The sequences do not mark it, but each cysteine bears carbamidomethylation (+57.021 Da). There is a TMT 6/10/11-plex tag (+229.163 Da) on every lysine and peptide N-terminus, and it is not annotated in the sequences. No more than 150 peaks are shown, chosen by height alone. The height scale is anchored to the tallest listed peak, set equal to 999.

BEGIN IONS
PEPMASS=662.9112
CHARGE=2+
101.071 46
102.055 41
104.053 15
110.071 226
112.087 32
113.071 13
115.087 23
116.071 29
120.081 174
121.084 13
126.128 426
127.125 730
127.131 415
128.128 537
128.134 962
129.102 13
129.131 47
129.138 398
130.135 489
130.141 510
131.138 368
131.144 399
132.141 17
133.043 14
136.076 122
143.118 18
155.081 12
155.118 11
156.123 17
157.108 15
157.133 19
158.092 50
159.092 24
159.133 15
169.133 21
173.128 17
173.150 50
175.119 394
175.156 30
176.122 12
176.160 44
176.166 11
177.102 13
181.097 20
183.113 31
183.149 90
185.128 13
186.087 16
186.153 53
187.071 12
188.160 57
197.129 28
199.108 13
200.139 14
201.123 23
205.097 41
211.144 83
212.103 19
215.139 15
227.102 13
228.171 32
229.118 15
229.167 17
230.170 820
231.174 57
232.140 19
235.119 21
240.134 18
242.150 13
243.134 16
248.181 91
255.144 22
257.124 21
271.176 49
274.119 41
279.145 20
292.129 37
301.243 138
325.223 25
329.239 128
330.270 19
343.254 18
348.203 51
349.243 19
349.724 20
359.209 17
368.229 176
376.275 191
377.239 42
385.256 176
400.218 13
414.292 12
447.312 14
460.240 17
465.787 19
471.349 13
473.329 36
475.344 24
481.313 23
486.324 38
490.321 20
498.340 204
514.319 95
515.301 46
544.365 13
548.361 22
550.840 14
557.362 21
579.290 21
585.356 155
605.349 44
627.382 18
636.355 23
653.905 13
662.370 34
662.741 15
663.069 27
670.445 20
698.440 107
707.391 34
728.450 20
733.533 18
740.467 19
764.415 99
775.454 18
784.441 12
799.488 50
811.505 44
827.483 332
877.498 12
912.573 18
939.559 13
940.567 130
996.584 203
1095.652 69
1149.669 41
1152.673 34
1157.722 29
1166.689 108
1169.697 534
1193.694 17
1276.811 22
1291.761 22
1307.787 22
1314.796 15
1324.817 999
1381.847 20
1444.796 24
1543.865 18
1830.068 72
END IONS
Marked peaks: y1 +R 175.119 | y3 +PL 385.256 | y4 +L 498.340 | y5 +E 627.382 | y6 +L 740.467 | y7 +A 811.505 | y8 +Q 939.559 | y9 +G 996.584 | b1 +V 329.239 | b3 +GQ 514.319 | b4 +A 585.356 | b5 +L 698.440 | b6 +E 827.483 | b7 +L 940.567 | y1-H2O 157.108 | y1-NH3 158.092 | y2-NH3 271.176 | y3-NH3 368.229 | y4-NH3 481.313 | a1 301.243 | a3 486.324 | a4 557.362 | a5 670.445 | a6 799.488 | a7 912.573 | p-H2O++ 653.905 | p 1324.817 | int(GQA) 257.124 | imm Q 101.071 | imm E 102.055 | imm R-NH3 112.087 | whole tag 230.170 | reporter ion 126.128 | reporter ion 127.125 | reporter ion 127.131 | reporter ion 128.128 | reporter ion 128.134 | reporter ion 129.131 | reporter ion 129.138 | reporter ion 130.135 | reporter ion 130.141 | reporter ion 131.138 | reporter ion 131.144 | reporter ion M+1 132.141 | y1 M+1 176.122 | whole tag M+1 231.174
Ranking:
#1 VGQALELPLR	very strong
Modified residues: only the fixed ones
Calculated mass: 1323.8077 Da
Mass error: +0.1 ppm
Cleavages seen: 8 of 9
Residues the ladder does not order: P8-L9

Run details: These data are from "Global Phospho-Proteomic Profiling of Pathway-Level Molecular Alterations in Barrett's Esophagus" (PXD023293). The material is from Homo sapiens. Sample details: material: esophageal biopsy; multiplexed: Barrett's esophagus, paired adjacent normal and non-Barrett's control biopsies. Proteins were digested with trypsin. The spectra were recorded on Q Exactive HF-X. Charge deconvolution was applied to those fragments whose charge was readable.